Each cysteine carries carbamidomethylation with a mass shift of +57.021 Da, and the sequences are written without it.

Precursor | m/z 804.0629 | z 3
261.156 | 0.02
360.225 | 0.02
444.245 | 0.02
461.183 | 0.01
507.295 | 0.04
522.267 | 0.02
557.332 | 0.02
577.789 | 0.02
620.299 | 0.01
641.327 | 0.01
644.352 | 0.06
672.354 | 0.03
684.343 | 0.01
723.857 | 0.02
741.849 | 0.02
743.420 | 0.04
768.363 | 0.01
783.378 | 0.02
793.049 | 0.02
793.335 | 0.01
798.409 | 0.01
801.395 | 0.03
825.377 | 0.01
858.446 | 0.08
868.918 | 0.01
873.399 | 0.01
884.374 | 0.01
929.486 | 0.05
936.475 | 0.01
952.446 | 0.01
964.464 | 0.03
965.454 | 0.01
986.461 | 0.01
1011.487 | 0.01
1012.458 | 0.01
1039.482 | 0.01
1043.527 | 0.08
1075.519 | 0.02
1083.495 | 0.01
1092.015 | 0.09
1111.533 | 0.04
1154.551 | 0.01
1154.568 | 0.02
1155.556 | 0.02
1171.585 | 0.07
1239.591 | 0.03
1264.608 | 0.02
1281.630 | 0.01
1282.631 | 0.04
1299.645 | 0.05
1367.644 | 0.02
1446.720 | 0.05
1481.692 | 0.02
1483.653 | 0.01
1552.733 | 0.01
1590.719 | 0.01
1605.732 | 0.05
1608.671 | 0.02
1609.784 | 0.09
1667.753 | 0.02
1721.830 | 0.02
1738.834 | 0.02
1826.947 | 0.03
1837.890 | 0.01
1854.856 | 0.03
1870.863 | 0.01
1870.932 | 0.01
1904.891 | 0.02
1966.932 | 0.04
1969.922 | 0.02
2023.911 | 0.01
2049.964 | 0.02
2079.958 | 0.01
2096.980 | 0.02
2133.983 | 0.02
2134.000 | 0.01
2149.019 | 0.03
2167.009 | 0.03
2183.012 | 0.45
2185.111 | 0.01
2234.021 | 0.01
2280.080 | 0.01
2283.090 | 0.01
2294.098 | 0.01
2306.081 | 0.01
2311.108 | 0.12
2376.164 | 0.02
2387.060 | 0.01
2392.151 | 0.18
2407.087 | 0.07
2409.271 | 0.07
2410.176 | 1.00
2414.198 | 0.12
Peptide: VKSELDEYFQQNADVHFVNK [high, 99%]
Modifications: none; Molecular formula: C108H160N28O35; Theoretical neutral mass: 2409.1601 Da; Intensity explained: 71%; Cleavages seen: 17 of 19; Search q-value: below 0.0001; Observed mass: 2409.167 Da; Stretches of unproven order: S3-E4, N19-K20
Fragment assignments:
2410.176 p
2183.012 y18
2311.108 y19
1609.784 y13
1092.015 y18++
1043.527 y9
858.446 y7
1171.585 y10
644.352 y5
929.486 y8
1299.645 y11
1446.720 y12
1111.533 b9
743.420 y6
1966.932 y16
507.295 y4
1282.631 y11-NH3
1239.591 b10
672.354 b6
964.464 b8
801.395 b7
1481.692 b12
1738.834 y14
557.332 b5
723.857 y12++
360.225 y3
444.245 b4
1075.519 b18++
1367.644 b11
261.156 y2
522.267 y9++
577.789 y10-NH3++
1667.753 b14
620.299 b10++
1083.495 y18-NH3++
1039.482 y17-H2O++
936.475 a8
1552.733 b13
1281.630 y11-H2O
825.377 b14-H2O++
768.363 b13-NH3++
2294.098 y19-NH3
641.327 y11-H2O++
1154.551 y10-NH3
952.446 b16++

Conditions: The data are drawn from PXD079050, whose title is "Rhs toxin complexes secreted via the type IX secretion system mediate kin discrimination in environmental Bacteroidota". The sample originates from Chryseobacterium nematophagum. Sample conditions: material: culture supernatant (secreted proteins); time: overnight culture; extract: TCA precipitation. Protease used: trypsin. Acquired on timsTOF HT.